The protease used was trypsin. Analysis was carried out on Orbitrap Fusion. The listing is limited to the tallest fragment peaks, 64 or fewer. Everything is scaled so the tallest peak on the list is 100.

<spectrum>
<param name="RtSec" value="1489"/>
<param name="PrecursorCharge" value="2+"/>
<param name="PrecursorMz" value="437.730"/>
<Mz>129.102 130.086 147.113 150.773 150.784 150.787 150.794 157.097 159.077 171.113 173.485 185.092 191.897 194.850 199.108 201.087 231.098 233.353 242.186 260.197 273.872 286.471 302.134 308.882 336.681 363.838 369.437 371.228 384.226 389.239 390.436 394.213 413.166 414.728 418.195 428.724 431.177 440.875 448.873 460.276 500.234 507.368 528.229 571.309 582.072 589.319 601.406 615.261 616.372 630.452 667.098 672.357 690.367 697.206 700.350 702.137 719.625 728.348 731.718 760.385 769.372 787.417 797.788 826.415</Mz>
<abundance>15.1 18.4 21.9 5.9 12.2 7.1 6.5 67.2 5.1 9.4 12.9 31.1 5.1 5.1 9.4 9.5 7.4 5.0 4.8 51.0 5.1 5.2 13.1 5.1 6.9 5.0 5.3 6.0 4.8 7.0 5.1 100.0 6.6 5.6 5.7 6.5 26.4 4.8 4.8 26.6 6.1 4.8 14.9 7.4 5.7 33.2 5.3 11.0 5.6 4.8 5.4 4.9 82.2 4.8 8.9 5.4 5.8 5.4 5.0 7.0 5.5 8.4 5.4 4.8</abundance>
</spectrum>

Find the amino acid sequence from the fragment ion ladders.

A neutral mass of 873.445 Da follows from the precursor at m/z 437.730 with charge 2+.

y ladder (C-terminus first), start = water + proton (19.018):
y1 147.113: +128.095 = K
y2 260.197: +113.084 = L/I
y3 389.239: +129.042 = E
y4 460.276: +71.037 = A
y5 589.319: +129.043 = E
y6 690.367: +101.048 = T
y7 787.417: +97.050 = P
Final y -> MH+: 87.04 = S

b series, read from the N-terminus, starting from a proton (1.007):
b2 185.092: +184.085 = possibly P + S
b ion 615.261: +430.169 = a gap that this step does not resolve
b ion 728.348: +113.087 = L/I
Mass difference, last b ion to MH+ minus H2O: 128.09 = K

The peptide that matches is SPTEAEIK, with a calculated mass of 873.444 Da. The masses do not tell L from I, so that choice is not read from the ladders.

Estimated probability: 99%
Interpreted peaks: y1 at 147.113, y2 at 260.197, y3 at 389.239, y4 at 460.276, y5 at 589.319, y6 at 690.367, y7 at 787.417, y7(2+) at 394.213, b2 at 185.092, b6 at 615.261, b7 at 728.348, y1-18 at 129.102, y1-17 at 130.086, y2-18 at 242.186, y3-18 at 371.228, y5-18 at 571.309, y6-18 at 672.357, y6-18(2+) at 336.681, a2 at 157.097, a7 at 700.350, prec-18(2+) at 428.724, internal-PT-28 at 171.113, internal-PT at 199.108, internal-EA at 201.087, internal-TE at 231.098, internal-TEA at 302.134, internal-TEAE at 431.177, internal-PTEAE at 528.229